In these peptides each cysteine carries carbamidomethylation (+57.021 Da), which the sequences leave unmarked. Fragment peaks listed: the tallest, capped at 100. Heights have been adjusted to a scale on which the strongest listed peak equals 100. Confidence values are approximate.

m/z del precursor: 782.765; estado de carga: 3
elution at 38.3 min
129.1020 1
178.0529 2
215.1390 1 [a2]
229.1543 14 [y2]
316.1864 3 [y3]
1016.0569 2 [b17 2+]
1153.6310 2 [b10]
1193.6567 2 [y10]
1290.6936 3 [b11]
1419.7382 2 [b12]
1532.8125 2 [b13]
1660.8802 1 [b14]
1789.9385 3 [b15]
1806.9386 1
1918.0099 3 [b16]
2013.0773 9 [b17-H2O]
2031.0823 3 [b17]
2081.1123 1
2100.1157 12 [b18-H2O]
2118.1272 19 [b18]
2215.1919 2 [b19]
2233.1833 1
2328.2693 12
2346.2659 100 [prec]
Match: ELQEGARQKLHELQEKLSPL (0.99)
Mods: none; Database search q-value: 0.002; Protein: Apolipoprotein A-I (APOA1, P02647); Position in protein: 149-168; Organism: Homo sapiens; Order taken from the database: E1-L10

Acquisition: Organism: Homo sapiens. Conditions of this sample: material: serum. No protease step here; the peptides were measured undigested. Recorded on Q Exactive.